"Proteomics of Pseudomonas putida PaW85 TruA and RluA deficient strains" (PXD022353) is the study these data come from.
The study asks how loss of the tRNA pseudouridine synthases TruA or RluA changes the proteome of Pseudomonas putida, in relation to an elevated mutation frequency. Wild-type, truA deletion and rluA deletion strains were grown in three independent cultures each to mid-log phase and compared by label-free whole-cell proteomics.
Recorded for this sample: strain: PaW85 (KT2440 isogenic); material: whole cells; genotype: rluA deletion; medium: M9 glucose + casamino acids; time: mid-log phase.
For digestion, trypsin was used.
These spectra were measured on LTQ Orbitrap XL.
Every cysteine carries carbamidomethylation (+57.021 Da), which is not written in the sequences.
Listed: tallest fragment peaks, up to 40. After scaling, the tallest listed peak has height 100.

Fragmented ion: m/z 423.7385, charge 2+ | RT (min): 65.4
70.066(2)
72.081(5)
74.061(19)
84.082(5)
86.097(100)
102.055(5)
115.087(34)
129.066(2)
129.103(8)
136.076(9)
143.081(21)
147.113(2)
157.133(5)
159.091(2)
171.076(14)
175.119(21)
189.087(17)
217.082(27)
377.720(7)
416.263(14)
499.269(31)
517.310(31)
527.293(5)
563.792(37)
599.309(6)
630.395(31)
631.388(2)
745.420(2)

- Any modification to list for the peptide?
  No reportable modification.

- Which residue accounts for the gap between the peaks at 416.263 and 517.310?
  The gap amounts to 101.047; the matching residue is threonine (T) at residue mass 101.048.

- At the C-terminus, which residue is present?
  R, that is, arginine.

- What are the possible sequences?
  TDLTLQR (99%)

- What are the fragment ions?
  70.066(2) [none]
72.081(5) [none]
74.061(19) [a1]
84.082(5) [none]
86.097(100) [imm. L/I]
102.055(5) [none]
115.087(34) [none]
129.066(2) [none]
129.103(8) [none]
136.076(9) [none]
143.081(21) [none]
147.113(2) [none]
157.133(5) [none]
159.091(2) [none]
171.076(14) [none]
175.119(21) [y1]
189.087(17) [a2]
217.082(27) [b2]
377.720(7) [none]
416.263(14) [y3]
499.269(31) [none]
517.310(31) [y4]
527.293(5) [none]
563.792(37) [none]
599.309(6) [none]
630.395(31) [y5]
631.388(2) [none]
745.420(2) [y6]

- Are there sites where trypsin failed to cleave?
  The peptide contains none.

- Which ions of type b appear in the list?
  b2.